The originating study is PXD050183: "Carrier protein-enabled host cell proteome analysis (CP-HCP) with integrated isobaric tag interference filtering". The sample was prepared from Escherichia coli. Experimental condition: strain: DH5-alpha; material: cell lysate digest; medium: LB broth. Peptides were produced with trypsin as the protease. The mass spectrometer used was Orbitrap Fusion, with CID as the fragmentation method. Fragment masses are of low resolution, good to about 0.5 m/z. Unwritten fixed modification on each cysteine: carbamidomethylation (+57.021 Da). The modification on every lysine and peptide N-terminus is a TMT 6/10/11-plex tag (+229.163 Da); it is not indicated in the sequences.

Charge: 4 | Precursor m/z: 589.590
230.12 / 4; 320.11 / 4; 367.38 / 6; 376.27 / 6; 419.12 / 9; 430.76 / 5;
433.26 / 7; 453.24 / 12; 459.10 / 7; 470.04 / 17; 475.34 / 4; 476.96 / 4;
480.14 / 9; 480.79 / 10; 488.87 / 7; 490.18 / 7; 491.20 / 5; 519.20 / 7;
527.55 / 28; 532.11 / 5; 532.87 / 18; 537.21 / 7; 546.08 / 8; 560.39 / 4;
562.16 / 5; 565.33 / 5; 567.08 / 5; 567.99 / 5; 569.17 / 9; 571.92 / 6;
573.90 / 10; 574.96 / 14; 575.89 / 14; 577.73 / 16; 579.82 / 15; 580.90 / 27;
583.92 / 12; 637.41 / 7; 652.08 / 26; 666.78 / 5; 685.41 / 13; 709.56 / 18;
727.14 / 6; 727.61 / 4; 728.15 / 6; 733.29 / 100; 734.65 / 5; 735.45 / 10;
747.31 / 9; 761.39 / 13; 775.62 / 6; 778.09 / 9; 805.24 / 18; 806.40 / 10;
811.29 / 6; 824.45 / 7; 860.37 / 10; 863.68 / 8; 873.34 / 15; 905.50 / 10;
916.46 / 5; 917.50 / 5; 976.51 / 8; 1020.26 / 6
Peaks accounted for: 376.27 y1; 733.29 y2; 652.08 y7^2+; 709.56 y8^2+; 778.09 y9^2+; 575.89 y11^3+; 1020.26 y15^2+; 470.04 b8^2+; 527.55 b9^2+; 747.31 b13^2+; 583.92 b10-H2O^2+
Best candidate: SGASVGIDDMVIPEKK + a sodium ion in place of a proton (+21.982 Da) (site open)
Match confidence: probable
Other contenders: none
Source protein: DNA-directed RNA polymerase subunit beta' (rpoC, P0A8T8); Precursor neutral mass: 2354.331 Da